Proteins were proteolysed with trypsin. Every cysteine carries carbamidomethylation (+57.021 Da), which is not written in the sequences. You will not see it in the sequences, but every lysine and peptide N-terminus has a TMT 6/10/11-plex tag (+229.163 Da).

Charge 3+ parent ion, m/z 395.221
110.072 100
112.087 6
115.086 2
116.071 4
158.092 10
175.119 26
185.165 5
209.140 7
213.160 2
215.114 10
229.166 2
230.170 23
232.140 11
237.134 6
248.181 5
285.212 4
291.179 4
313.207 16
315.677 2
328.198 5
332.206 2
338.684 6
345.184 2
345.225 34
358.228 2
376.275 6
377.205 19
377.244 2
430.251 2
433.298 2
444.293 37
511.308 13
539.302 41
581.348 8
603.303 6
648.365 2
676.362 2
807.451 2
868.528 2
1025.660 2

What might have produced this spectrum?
{"M(+15.99)PEHVLGR": "99%"}

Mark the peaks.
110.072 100 H immonium
112.087 6 R-NH3 immonium
115.086 2 n/a
116.071 4 n/a
158.092 10 y1-NH3
175.119 26 y1
185.165 5 VL-CO internal
209.140 7 HV-CO internal
213.160 2 VL internal
215.114 10 y2-NH3
229.166 2 n/a
230.170 23 tag ion
232.140 11 y2
237.134 6 HV internal
248.181 5 n/a
285.212 4 n/a
291.179 4 y5²⁺
313.207 16 n/a
315.677 2 n/a
328.198 5 y3-NH3
332.206 2 n/a
338.684 6 n/a
345.184 2 n/a
345.225 34 y3
358.228 2 n/a
376.275 6 n/a
377.205 19 b1
377.244 2 n/a
430.251 2 n/a
433.298 2 n/a
444.293 37 y4
511.308 13 n/a
539.302 41 b3-CH4SO
581.348 8 y5
603.303 6 b3
648.365 2 n/a
676.362 2 b4-CH4SO
807.451 2 y7
868.528 2 n/a
1025.660 2 n/a

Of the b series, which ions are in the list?
b1 and b3.

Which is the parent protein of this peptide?
Dual specificity mitogen-activated protein kinase kinase 5 (MAP2K5, Q13163), residues 255 to 262.

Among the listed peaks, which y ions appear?
y1, y2, y3, y4, y5 and y7.